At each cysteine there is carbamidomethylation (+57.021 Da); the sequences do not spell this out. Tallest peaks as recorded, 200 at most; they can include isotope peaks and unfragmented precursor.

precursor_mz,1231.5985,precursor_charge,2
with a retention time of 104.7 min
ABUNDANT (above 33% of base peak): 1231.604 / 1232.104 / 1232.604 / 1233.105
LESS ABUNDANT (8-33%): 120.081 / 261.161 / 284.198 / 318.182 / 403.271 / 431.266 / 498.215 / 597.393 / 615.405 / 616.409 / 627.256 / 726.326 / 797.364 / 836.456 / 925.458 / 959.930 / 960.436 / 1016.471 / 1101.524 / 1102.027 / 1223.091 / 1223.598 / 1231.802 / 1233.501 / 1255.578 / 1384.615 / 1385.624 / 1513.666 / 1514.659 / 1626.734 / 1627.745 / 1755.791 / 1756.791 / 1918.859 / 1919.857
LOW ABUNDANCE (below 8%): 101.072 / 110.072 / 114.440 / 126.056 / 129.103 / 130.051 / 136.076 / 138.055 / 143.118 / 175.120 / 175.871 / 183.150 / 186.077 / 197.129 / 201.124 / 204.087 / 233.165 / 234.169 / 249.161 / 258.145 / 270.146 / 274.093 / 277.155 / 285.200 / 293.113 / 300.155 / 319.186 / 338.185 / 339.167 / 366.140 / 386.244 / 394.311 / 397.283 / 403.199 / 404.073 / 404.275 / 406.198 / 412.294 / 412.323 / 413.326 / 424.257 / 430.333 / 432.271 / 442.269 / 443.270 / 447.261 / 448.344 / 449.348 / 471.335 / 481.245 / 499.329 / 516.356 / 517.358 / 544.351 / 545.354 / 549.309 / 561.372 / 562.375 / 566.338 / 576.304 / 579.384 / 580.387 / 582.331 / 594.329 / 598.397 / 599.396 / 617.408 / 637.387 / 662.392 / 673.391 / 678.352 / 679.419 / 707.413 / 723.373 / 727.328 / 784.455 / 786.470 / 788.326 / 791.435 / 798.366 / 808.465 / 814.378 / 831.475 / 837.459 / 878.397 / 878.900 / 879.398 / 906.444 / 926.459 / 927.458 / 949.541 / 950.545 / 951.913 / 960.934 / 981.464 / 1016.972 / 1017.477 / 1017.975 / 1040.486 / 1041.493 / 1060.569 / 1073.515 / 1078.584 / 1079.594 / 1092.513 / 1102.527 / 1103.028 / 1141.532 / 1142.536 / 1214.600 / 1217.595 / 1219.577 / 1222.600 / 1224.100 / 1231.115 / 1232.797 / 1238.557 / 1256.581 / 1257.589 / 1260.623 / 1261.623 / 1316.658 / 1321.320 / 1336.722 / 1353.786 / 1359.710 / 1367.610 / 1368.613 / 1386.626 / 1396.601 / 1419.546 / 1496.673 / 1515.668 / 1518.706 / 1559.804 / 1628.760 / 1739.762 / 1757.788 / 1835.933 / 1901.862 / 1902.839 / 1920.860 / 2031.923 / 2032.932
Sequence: FLGLLYELEENTDKAVECYR, very strong, 99%
Modified residues: only the fixed ones | Mass error: -0.4 ppm | Stretches of unproven order: F1-L2
Peak annotations: {"175.120": "y1 +R", "338.185": "y2 +Y", "498.215": "y3 +C", "627.256": "y4 +E", "726.326": "y5 +V", "797.364": "y6 +A", "925.458": "y7 +K", "1040.486": "y8 +D", "1141.532": "y9 +T", "1255.578": "y10 +N", "1384.615": "y11 +E", "1513.666": "y12 +E", "1626.734": "y13 +L", "1755.791": "y14 +E", "878.397": "y14(2+)", "1918.859": "y15 +Y", "959.930": "y15(2+)", "2031.923": "y16 +L", "1016.471": "y16(2+)", "1101.524": "y18(2+) +GL", "261.161": "b2 +FL", "318.182": "b3 +G", "431.266": "b4 +L", "544.351": "b5 +L", "707.413": "b6 +Y", "836.456": "b7 +E", "949.541": "b8 +L", "1078.584": "b9 +E", "1835.933": "b16", "1238.557": "y10-NH3", "1092.513": "y18-H2O(2+)", "1060.569": "b9-H2O", "233.165": "a2", "403.271": "a4", "516.356": "a5", "679.419": "a6", "808.465": "a7", "1222.600": "precursor-H2O(2+)", "1223.091": "precursor-NH3(2+)", "1231.604": "precursor(2+)", "249.161": "LY-CO internal", "277.155": "LY internal", "284.198": "LGL internal", "293.113": "YE internal", "300.155": "AVE internal", "397.283": "LGLL internal", "406.198": "LYE internal", "447.261": "GLLY internal", "120.081": "immonium F", "136.076": "immonium Y", "234.169": "a2 iso1", "285.200": "LGL internal iso1", "319.186": "b3 iso1", "404.275": "a4 iso1", "432.271": "b4 iso1", "517.358": "a5 iso1", "545.354": "b5 iso1", "727.328": "y5 iso1", "798.366": "y6 iso1", "837.459": "b7 iso1", "878.900": "y14(2+) iso1", "879.398": "y14(2+) iso2", "926.459": "y7 iso1", "927.458": "y7 iso2", "950.545": "b8 iso1", "960.436": "y15(2+) iso1", "960.934": "y15(2+) iso2", "1016.972": "y16(2+) iso1", "1017.477": "y16(2+) iso2", "1017.975": "y16(2+) iso3", "1041.493": "y8 iso1", "1079.594": "b9 iso1", "1102.027": "y18(2+) iso1", "1102.527": "y18(2+) iso2", "1103.028": "y18(2+) iso3", "1142.536": "y9 iso1", "1223.598": "precursor-NH3(2+) iso1", "1224.100": "precursor-NH3(2+) iso2", "1232.104": "precursor(2+) iso1", "1232.604": "precursor(2+) iso2", "1233.105": "precursor(2+) iso3", "1256.581": "y10 iso1", "1257.589": "y10 iso2", "1385.624": "y11 iso1", "1386.626": "y11 iso2", "1514.659": "y12 iso1", "1515.668": "y12 iso2", "1627.745": "y13 iso1", "1628.760": "y13 iso2", "1756.791": "y14 iso1", "1757.788": "y14 iso2", "1919.857": "y15 iso1", "1920.860": "y15 iso2", "2032.932": "y16 iso1"}

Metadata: Source species: Homo sapiens. The sample: material: bladder tissue; method: LC-MS/MS, Q Exactive HF. The protease used was trypsin. The spectra were recorded with HCD fragmentation.